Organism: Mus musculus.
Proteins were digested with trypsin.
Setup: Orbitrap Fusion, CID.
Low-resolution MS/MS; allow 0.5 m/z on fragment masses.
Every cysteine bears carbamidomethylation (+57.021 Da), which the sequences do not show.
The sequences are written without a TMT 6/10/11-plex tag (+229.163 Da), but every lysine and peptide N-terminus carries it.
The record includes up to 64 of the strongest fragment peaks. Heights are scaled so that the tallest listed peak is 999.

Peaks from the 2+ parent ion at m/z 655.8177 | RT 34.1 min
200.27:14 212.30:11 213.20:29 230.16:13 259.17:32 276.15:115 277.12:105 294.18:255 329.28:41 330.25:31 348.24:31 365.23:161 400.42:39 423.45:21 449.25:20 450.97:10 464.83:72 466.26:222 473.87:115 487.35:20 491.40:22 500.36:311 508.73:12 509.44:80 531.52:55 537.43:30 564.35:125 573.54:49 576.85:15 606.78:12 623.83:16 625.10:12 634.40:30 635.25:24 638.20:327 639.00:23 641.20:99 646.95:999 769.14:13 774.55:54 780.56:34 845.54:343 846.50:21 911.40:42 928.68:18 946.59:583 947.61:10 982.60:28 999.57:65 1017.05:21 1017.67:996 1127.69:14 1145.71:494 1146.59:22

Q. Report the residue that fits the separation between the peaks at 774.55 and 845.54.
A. Between the peaks lies a gap of 70.99, matching alanine (A), for which the residue mass is 71.04.

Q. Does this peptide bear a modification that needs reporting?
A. Yes: oxidation on M10.

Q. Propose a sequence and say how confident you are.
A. VAMQDATAQM(ox) (confidence 99%)

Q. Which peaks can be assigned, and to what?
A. 276.15 -> y2-H2O; 294.18 -> y2; 329.28 -> b1; 348.24 -> y3-NH3; 365.23 -> y3; 400.42 -> b2; 466.26 -> y4; 531.52 -> b3; 537.43 -> y5; 634.40 -> y6-H2O; 646.95 -> prec-H2O²⁺; 774.55 -> b5; 780.56 -> y7; 845.54 -> b6; 846.50 -> b6 isotope; 911.40 -> y8; 946.59 -> b7; 947.61 -> b7 isotope; 982.60 -> y9; 999.57 -> b8-H2O; 1017.67 -> b8; 1127.69 -> b9-H2O; 1145.71 -> b9; 1146.59 -> b9 isotope

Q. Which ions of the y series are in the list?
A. y2, y3, y4, y5, y7, y8 and y9.

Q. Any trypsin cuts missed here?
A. None present.

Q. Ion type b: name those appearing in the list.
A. b1, b2, b3, b5, b6, b7, b8 and b9.

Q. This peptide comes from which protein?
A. Aconitate hydratase, mitochondrial (Aco2, Q99KI0), residues 96 to 105.